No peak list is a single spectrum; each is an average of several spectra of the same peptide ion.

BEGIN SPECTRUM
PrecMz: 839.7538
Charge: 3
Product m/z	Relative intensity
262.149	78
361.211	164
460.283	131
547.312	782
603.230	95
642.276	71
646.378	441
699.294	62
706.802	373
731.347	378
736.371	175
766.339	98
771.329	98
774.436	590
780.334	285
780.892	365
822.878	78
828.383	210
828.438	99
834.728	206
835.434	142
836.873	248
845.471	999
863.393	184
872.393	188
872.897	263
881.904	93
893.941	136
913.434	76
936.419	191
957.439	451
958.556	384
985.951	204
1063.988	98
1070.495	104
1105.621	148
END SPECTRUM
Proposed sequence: KLDTSADPEPDNEFLAQVSVVSR, firm
Backbone bonds with an ion: 12 of 22
Order not fixed by the main ion series: K1-D7, P8-E9, P10-N12, S22-R23
Peaks accounted for:
| m/z | ion |
|---|---|
| 262.149 | y(2) |
| 361.211 | y(3) |
| 460.283 | y(4) |
| 547.312 | y(5) |
| 603.230 | int(PDNEF) |
| 642.276 | b(12)^2+ |
| 646.378 | y(6) |
| 706.802 | b(13)^2+ |
| 731.347 | b(7) |
| 771.329 | b(14)-18^2+ |
| 774.436 | y(7) |
| 780.334 | b(14)^2+ |
| 780.892 | y(14)^2+ |
| 828.438 | y(8)-17 |
| 836.873 | b(15)^2+ |
| 845.471 | y(8) |
| 863.393 | b(16)-18^2+ |
| 872.393 | b(16)^2+ |
| 872.897 | b(16)^2+ isotope |
| 893.941 | y(16)^2+ |
| 936.419 | b(17)^2+ |
| 957.439 | b(9) |
| 958.556 | y(9) |
| 985.951 | b(18)^2+ |
| 1070.495 | b(20)-17^2+ |
| 1105.621 | y(10) |

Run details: Derived from Zea mays. Fragmentation used: CID.